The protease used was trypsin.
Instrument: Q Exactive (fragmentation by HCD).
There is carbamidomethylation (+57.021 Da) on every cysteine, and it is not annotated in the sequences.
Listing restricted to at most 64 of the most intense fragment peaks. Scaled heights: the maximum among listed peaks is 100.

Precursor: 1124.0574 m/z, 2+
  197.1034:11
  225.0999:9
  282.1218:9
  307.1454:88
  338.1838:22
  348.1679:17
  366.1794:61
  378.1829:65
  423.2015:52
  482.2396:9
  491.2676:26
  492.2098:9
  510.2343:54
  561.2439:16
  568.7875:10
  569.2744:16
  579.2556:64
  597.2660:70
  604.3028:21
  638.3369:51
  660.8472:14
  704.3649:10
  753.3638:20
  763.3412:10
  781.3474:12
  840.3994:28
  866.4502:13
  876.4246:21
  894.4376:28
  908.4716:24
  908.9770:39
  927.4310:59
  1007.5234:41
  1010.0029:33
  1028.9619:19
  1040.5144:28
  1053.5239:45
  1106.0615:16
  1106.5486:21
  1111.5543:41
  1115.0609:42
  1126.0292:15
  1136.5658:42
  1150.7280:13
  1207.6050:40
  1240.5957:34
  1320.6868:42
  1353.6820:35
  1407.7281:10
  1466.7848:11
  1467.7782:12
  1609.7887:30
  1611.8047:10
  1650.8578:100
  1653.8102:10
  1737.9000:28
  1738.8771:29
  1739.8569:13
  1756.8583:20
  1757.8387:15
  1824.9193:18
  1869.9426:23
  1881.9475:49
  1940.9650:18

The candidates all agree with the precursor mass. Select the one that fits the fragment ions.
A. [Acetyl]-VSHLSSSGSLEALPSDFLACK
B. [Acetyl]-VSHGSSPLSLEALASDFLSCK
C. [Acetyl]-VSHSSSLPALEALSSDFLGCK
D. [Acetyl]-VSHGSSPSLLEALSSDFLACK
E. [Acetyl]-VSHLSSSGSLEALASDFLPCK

D = [Acetyl]-VSHGSSPSLLEALSSDFLACK. The b and y ion matches total 16 for A, 25 for B, 6 for C, 36 for D and 6 for E.

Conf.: firm, 99%
Peaks accounted for: internal-SH-CO = 197.1034, internal-SH = 225.0999, internal-SHG = 282.1218, y2 = 307.1454, a3 = 338.1838, b3-H2O = 348.1679, b3 = 366.1794, y3 = 378.1829, b4 = 423.2015, a5 = 482.2396, y4 = 491.2676, b5 = 510.2343, b11^2+ = 568.7875, a6 = 569.2744, b6-H2O = 579.2556, b6 = 597.2660, b12^2+ = 604.3028, y5 = 638.3369, b13^2+ = 660.8472, b14^2+ = 704.3649, y6 = 753.3638, b8-H2O = 763.3412, b8 = 781.3474, y7 = 840.3994, b9-H2O = 876.4246, b9 = 894.4376, y8 = 927.4310, b10 = 1007.5234, y19^2+ = 1010.0029, y9 = 1040.5144, y20^2+ = 1053.5239, y10 = 1111.5543, p-H2O^2+ = 1115.0609, b11 = 1136.5658, b12 = 1207.6050, y11 = 1240.5957, b13 = 1320.6868, y12 = 1353.6820, b14 = 1407.7281, b16 = 1609.7887, y15 = 1650.8578, y16 = 1737.9000, b17 = 1756.8583, y17 = 1824.9193, b18 = 1869.9426, y18 = 1881.9475, b19 = 1940.9650